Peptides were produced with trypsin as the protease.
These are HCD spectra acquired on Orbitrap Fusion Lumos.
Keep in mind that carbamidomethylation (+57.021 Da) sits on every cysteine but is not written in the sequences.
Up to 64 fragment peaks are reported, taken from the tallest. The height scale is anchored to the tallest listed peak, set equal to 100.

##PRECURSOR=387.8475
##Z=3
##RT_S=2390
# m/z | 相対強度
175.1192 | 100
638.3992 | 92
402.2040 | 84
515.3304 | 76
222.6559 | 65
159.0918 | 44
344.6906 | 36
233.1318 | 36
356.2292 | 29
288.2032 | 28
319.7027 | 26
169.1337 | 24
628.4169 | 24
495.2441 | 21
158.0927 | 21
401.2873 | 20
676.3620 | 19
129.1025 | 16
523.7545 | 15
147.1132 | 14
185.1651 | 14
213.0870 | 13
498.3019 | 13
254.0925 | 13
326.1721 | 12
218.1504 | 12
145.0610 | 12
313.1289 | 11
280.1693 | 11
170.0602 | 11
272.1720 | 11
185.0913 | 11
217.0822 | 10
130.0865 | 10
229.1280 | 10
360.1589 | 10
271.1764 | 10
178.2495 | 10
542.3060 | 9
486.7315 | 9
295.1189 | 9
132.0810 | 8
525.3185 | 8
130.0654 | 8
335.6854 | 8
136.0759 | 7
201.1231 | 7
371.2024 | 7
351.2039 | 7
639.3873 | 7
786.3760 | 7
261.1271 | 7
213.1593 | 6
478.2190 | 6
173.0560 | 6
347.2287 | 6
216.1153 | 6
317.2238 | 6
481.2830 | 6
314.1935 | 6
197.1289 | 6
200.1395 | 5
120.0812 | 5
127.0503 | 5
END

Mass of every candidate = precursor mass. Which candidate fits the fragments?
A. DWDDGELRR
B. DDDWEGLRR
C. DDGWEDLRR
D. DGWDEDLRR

(D)
Matched ions (b and y): 3 for A, 3 for B, 5 for C and 8 for D.

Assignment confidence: near certain, 99%
Ions assigned: y1 at 175.1192, y6 2+ at 402.2040, y3 2+ at 222.6559, imm(W) at 159.0918, y5 2+ at 344.6906, y7 2+ at 495.2441, y1-NH3 at 158.0927, y8 2+ at 523.7545, a2 at 145.0610, y4 2+ at 280.1693, y4-NH3 at 542.3060, y7-NH3 2+ at 486.7315, y5-H2O 2+ at 335.6854, y6-NH3 at 786.3760, b2 at 173.0560, y2-NH3 at 314.1935